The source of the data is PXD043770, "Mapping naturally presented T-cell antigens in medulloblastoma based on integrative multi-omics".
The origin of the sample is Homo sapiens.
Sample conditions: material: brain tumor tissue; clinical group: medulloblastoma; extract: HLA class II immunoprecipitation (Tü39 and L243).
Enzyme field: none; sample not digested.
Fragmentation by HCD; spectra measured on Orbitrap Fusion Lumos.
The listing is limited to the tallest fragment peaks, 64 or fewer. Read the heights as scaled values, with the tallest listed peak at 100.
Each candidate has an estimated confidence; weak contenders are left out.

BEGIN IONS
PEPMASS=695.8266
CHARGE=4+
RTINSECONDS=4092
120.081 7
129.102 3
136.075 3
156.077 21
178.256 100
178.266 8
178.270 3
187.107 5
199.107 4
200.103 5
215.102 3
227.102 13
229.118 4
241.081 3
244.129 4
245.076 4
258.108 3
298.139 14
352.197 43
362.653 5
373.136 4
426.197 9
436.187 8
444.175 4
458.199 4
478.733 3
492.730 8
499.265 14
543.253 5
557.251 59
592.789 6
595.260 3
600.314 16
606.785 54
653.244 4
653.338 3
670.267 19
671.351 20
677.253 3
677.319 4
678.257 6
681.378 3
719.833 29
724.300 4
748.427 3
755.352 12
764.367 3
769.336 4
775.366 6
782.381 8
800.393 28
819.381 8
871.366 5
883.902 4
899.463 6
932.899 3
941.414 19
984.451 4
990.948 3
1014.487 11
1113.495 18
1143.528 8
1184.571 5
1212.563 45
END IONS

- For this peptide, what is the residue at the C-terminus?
  H (histidine).

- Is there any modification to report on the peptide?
  No, none to report.

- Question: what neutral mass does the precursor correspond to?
  It is 2779.277 Da, since (m/z − 1.00728) × 4 gives that value.

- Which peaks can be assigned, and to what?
  156.08,y(1)
352.20,y(3)
499.27,y(4)
600.31,y(5)
671.35,y(6)
800.39,y(7)
899.46,y(8)
1014.49,y(9)
1143.53,y(10)
458.20,b(4)
595.26,b(5)
724.30,b(6)
362.65,b(6)(2+)
871.37,b(7)
436.19,b(7)(2+)
984.45,b(8)
492.73,b(8)(2+)
1113.50,b(9)
557.25,b(9)(2+)
1212.56,b(10)
606.79,b(10)(2+)
719.83,b(12)(2+)
755.35,b(13)(2+)
819.38,b(14)(2+)
883.90,b(15)(2+)
941.41,b(16)(2+)
990.95,b(17)(2+)
653.34,y(6)-H2O
782.38,y(7)-H2O
932.90,b(16)-NH3(2+)
1184.57,a(10)
187.11,int(DV-CO)
199.11,int(PE-CO)
200.10,int(AQ)
215.10,int(DV)
227.10,int(PE)
229.12,int(EV)
245.08,int(ED)
258.11,int(QE)
298.14,int(PEA)
373.14,int(QED)
426.20,int(PEAQ)
444.18,int(AQED)
670.27,int(PEAQED)
120.08,immonium F

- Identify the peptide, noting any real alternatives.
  {"REGDHEFLEVPEAQEDVEATFPVH": "99%"}

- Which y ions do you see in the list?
  y1, y3, y4, y5, y6, y7, y8, y9 and y10.

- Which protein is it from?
  Alpha-1B-glycoprotein (A1BG, P04217), residues 152 to 175.

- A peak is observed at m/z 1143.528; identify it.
  For m/z 1143.528, the assignment is y(10): the last 10 residues (EDVEATFPVH), charge 1+.